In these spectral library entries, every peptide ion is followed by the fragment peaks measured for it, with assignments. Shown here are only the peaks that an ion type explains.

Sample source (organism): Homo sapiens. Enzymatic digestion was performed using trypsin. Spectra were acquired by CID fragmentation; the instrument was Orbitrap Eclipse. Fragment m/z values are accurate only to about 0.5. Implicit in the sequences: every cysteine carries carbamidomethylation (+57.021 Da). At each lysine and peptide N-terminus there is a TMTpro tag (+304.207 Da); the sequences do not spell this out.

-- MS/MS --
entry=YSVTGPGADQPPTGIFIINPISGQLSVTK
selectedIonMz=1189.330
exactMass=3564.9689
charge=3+
|| m/z || relative abundance [%] || Ion ||
|| 451.33 || 16 || y1 ||
|| 552.40 || 65 || y2 ||
|| 553.35 || 20 || y2 13C ||
|| 654.39 || 13 || b3 ||
|| 667.66 || 16 || y10 2+ ||
|| 727.42 || 15 || a4 ||
|| 738.50 || 43 || y4 ||
|| 739.44 || 24 || y4 13C ||
|| 755.45 || 19 || b4 ||
|| 812.47 || 16 || b5 ||
|| 851.58 || 22 || y5 ||
|| 852.54 || 15 || y5 13C ||
|| 873.75 || 16 || b15 2+ ||
|| 911.33 || 16 || y14 2+ ||
|| 947.22 || 22 || b16 2+ ||
|| 1003.92 || 29 || b17 2+ ||
|| 1036.66 || 22 || y7 ||
|| 1037.61 || 24 || b8 ||
|| 1060.35 || 24 || b18 2+ ||
|| 1123.66 || 21 || y8 ||
|| 1124.71 || 19 || y8 13C ||
|| 1144.06 || 59 || y19 2+ ||
|| 1152.57 || 13 || b9 ||
|| 1280.66 || 100 || b10 ||
|| 1333.85 || 29 || y10 ||
|| 1447.87 || 43 || y11 ||
Probability correct: 99%